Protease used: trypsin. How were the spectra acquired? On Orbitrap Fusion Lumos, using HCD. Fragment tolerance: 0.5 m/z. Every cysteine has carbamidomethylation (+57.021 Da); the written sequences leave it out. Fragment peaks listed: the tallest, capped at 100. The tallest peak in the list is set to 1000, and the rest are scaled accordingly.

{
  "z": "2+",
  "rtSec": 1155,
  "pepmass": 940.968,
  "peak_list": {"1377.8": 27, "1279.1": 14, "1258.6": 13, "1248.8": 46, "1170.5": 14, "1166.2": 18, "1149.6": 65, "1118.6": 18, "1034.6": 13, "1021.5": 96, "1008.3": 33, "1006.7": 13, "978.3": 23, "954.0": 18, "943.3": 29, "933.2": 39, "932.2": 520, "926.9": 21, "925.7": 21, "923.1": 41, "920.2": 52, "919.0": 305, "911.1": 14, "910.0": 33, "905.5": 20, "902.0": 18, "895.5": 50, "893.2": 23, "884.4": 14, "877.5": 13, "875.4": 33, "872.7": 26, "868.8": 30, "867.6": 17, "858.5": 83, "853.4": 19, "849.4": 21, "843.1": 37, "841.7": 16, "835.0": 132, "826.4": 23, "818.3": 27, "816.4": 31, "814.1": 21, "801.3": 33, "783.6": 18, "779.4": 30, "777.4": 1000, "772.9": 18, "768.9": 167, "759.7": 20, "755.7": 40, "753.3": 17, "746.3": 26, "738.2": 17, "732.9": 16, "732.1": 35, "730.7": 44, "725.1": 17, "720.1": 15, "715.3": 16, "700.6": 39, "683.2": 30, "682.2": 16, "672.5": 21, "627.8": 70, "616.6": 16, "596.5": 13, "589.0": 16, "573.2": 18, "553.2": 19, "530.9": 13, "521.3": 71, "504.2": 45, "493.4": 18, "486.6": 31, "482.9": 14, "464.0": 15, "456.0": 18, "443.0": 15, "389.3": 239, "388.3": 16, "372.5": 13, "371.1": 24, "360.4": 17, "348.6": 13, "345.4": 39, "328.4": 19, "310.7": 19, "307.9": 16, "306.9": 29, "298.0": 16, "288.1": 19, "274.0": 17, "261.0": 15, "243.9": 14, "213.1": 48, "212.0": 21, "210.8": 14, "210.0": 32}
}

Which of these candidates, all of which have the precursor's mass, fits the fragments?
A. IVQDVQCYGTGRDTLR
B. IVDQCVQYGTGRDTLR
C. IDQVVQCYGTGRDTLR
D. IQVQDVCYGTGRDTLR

Best fit: B
How many b and y ions match? 14 for A, 18 for B, 12 for C and 11 for D.

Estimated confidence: 0.99
Peaks accounted for:
y3	389.3
y4	504.2
y7	818.3
y8	875.4
y13^2	777.4
y14^2	835.0
b2	213.1
y3-18	371.1
y7-17	801.3
y8-17	858.5
y9-17	1021.5
y10-17	1149.6
b7-17	826.4
y13-18^2 or y13-17^2	768.9
precursor-18^2	932.2